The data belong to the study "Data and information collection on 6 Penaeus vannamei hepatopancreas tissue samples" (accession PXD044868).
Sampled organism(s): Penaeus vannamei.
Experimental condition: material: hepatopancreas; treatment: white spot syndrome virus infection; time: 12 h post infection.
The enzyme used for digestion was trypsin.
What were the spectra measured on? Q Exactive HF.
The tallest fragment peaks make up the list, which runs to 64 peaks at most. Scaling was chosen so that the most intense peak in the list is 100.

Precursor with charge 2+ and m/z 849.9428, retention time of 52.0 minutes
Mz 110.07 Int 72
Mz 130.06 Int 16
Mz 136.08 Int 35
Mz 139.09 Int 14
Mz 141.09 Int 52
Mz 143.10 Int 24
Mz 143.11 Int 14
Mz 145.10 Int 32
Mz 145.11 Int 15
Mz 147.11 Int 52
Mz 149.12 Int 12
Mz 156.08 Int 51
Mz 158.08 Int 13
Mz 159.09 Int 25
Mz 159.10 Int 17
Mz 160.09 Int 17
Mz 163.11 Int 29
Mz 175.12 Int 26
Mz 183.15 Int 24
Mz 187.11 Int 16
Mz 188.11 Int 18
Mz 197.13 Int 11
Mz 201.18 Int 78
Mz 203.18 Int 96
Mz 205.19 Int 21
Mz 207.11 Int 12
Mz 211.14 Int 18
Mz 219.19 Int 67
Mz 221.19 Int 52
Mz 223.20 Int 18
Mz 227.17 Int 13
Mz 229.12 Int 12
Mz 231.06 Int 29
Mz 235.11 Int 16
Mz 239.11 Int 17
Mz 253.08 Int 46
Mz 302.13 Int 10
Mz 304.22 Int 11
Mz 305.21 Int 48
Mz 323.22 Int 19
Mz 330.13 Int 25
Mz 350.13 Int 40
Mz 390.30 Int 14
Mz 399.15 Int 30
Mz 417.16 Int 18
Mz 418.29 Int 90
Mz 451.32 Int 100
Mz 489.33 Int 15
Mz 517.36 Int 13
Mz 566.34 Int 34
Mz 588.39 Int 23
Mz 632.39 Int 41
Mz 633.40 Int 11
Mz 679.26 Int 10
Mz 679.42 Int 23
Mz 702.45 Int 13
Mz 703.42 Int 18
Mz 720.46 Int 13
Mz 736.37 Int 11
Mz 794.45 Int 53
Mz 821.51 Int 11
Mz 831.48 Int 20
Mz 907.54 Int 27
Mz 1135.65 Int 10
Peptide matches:
1. DDVSFDLIDIDK(itraq8), 0.99
Calculated mass: 1697.8667 Da
Precursor error: +2.6 ppm
Share of listed intensity explained: 22%
Cleavages seen: 10 of 11
Ion assignments: y1 at 451.32, y2 at 566.34, y3 at 679.42, y4 at 794.45, y5 at 907.54, y7 at 1135.65, b2 at 231.06, b3 at 330.13, b4 at 417.16, b6 at 679.26, b4-H2O at 399.15, a3 at 302.13, int(SFD) at 350.13